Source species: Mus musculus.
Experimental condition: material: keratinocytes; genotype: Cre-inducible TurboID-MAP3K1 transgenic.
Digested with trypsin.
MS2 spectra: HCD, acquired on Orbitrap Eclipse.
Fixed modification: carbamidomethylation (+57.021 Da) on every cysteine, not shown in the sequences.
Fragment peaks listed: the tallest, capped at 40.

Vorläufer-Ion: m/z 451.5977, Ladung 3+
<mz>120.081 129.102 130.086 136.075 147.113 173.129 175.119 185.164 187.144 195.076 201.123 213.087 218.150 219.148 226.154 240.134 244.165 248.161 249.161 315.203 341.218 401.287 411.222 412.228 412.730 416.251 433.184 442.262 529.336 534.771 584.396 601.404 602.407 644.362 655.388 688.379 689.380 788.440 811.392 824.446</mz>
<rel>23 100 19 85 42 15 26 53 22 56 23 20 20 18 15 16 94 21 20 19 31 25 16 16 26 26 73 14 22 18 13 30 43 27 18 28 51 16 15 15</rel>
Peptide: (+27.99)-LKKPDVDITAPK
How sure: favoured
Annotation:
y1-18: 129.10
y1-17: 130.09
y1: 147.11
y2-18: 226.15
y2: 244.17
y3: 315.20
b7^2: 412.73
y4: 416.25
y5: 529.34
y6: 644.36
b7: 824.45